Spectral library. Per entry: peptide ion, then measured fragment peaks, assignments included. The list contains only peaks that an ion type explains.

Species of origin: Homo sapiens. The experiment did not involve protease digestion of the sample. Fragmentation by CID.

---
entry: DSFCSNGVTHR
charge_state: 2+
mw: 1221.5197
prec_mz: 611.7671
mz_array: [603.257, 413.226, 602.761, 873.399, 770.391, 510.738, 554.255, 569.316, 683.358, 332.124, 312.179, 437.203, 502.228, 453.145, 512.294, 545.248, 1048.417, 856.376, 501.732, 540.176, 385.700, 753.364, 694.213, 810.302, 251.084, 435.134, 428.692, 793.283, 711.239, 522.162, 1030.406]
intensity_array: [100, 85, 71, 66, 65, 62, 57, 47, 32, 26, 18, 16, 16, 15, 13, 10, 9, 9, 8, 8, 7, 7, 6, 5, 5, 5, 5, 5, 5, 5, 4]
ion: ["p-NH3^2+", "y3", "p-H2O^2+", "y8", "y7", "y9^2+", "y10^2+", "y5", "y6", "b3-H2O", "y2", "y8^2+", "y9-NH3^2+", "b4", "y4", "y10-H2O^2+", "b10", "y8-NH3", "y9-H2O^2+", "b5", "y7^2+", "y7-NH3", "b7-NH3", "b8", "int(FC)", "b4-H2O", "y8-NH3^2+", "b8-NH3", "b7", "b5-H2O", "b10-H2O"]
Match confidence: 0.99

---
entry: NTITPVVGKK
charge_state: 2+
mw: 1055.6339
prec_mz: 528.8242
mz_array: [519.820, 728.468, 841.552, 627.419, 216.098, 471.801, 329.183, 311.172, 421.278, 430.230, 332.230, 412.220, 725.419, 462.797, 910.539]
intensity_array: [100, 71, 41, 39, 13, 12, 12, 11, 9, 8, 6, 4, 3, 3, 3]
ion: ["p-H2O^2+", "y7", "y8", "y6", "b2", "y9^2+", "b3", "b3-H2O", "y8^2+", "b4", "y3", "b4-H2O", "b7", "y9-H2O^2+", "b9"]
Match confidence: 0.99